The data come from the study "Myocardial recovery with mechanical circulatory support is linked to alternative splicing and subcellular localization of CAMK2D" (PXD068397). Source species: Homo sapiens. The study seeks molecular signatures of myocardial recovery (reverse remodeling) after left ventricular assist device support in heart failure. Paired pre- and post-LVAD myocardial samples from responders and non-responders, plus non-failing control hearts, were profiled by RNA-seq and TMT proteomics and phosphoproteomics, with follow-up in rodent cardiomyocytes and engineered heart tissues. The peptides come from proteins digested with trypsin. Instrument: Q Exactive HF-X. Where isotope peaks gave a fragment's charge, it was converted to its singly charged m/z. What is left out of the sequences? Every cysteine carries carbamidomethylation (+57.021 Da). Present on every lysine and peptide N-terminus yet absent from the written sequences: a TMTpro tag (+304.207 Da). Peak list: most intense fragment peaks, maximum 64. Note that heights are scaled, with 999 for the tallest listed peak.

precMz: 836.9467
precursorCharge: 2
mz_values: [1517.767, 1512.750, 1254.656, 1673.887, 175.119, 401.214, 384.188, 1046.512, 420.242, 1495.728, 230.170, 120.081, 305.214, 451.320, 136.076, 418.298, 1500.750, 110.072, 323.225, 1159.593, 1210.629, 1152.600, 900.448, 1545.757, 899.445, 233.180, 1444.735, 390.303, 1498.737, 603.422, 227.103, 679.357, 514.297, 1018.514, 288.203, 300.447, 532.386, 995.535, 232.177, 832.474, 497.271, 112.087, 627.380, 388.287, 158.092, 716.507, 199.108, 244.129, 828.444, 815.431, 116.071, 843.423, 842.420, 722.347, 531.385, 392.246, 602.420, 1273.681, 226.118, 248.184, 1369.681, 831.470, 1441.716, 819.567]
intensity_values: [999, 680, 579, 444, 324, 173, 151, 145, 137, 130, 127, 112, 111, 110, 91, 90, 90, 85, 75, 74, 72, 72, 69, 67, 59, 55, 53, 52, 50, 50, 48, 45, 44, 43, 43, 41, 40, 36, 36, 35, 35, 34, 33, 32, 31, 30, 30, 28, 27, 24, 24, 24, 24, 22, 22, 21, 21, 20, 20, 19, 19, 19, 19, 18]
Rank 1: DTGTYGFLLPER
Reliability: very strong, 99%
Runners-up: none in contention
PTMs: only the fixed ones
Calculated mass: 1671.8793 Da
Precursor mass error: -0.3 ppm
Intensity explained: 38%
Bond coverage: 9 of 11
Measured neutral mass: 1671.879 Da
Order not shown by the fragments: G3-T4, P10-E11
Peak assignments:
- 112.09: immonium R-NH3
- 120.08: immonium F
- 136.08: immonium Y
- 158.09: y1-NH3
- 175.12: y1
- 305.21: intact tag
- 384.19: y3-NH3
- 392.25: a1
- 401.21: y3
- 420.24: b1
- 497.27: y4-NH3
- 514.30: y4
- 627.38: y5
- 679.36: b4
- 831.47: y7
- 842.42: b5
- 843.42: b5 13C
- 899.45: b6
- 1018.51: a7
- 1046.51: b7
- 1152.60: y10
- 1159.59: b8
- 1254.66: b9-H2O